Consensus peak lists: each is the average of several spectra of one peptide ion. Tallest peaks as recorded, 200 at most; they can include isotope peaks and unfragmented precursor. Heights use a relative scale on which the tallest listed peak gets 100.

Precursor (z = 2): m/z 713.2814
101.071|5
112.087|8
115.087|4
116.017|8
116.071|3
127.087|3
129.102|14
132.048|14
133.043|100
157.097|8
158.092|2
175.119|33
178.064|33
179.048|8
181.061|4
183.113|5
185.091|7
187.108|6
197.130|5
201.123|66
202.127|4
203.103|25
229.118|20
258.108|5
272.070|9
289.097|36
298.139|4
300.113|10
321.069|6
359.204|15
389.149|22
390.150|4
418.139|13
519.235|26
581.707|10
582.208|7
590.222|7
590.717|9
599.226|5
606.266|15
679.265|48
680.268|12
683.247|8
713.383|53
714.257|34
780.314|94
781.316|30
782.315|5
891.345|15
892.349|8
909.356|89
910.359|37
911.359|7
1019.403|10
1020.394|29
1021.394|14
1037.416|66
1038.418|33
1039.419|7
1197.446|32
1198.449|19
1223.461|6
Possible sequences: {"DLC[+57.0215]QETC[+57.0215]C[+57.0215]RPS": "99%"}
Mods: carbamidomethylation on C3, carbamidomethylation on C7 and carbamidomethylation on C8
Molecular formula: C53H88N18O22S3
Monoisotopic mass: 1424.5483 Da
Share of listed intensity explained: 76%
Assignments:
* 101.071 = immonium Q
* 112.087 = immonium R-NH3
* 133.043 = immonium C(cam)
* 185.091 = y2-H2O
* 201.123 = a2
* 202.127 = a2 M+1
* 203.103 = y2
* 229.118 = b2
* 258.108 = internal QE
* 289.097 = internal C[+57.0215]Q
* 321.069 = internal C[+57.0215]C[+57.0215]
* 359.204 = y3
* 389.149 = b3
* 390.150 = b3 M+1
* 418.139 = internal C[+57.0215]QE
* 519.235 = y4
* 590.222 = y9-H2O^2
* 590.717 = y9-NH3^2
* 599.226 = y9^2
* 679.265 = y5
* 680.268 = y5 M+1
* 780.314 = y6
* 781.316 = y6 M+1
* 782.315 = y6 M+2
* 891.345 = y7-H2O
* 892.349 = y7-H2O M+1
* 909.356 = y7
* 910.359 = y7 M+1
* 911.359 = y7 M+2
* 1019.403 = y8-H2O
* 1020.394 = y8-NH3
* 1021.394 = y8-NH3 M+1
* 1037.416 = y8
* 1038.418 = y8 M+1
* 1039.419 = y8 M+2
* 1197.446 = y9
* 1198.449 = y9 M+1
* 1223.461 = b9

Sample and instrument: The origin of the sample is Homo sapiens. Ions fragmented via HCD.